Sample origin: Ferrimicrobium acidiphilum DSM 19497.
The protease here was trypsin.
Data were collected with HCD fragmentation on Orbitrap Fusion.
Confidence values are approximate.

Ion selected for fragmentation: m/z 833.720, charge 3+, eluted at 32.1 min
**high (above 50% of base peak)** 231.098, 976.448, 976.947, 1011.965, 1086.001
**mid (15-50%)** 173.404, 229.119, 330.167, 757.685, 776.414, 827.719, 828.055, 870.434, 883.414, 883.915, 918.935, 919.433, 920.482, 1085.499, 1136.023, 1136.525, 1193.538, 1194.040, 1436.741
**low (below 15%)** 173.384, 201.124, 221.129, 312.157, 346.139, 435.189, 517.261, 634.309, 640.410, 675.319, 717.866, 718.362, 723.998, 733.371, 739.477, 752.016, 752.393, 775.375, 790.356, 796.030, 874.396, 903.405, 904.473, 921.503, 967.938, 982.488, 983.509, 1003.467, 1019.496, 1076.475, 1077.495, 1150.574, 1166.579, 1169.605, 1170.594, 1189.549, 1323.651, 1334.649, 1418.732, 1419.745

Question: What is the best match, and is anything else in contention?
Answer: IDTFADATDDHQWIHVDTEAAK
Match confidence: firm

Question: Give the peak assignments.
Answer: 634.309 = y6, 733.371 = y7, 870.434 = y8, 983.509 = y9, 1169.605 = y10, 717.866 = y12++, 775.375 = y13++, 883.414 = y15++, 918.935 = y16++, 976.448 = y17++, 1011.965 = y18++, 1085.499 = y19++, 723.998 = y19+++, 1136.023 = y20++, 757.685 = y20+++, 1193.538 = y21++, 796.030 = y21+++, 229.119 = b2, 330.167 = b3, 967.938 = y17-NH3++, 312.157 = b3-H2O, 201.124 = a2, 827.719 = parent-H2O+++, 828.055 = parent-NH3+++, 231.098 = int(TE), 435.189 = int(DTFA), 718.362 = y12++ isotope, 883.915 = y15++ isotope, 919.433 = y16++ isotope, 976.947 = y17++ isotope, 1086.001 = y19++ isotope, 1136.525 = y20++ isotope, 1194.040 = y21++ isotope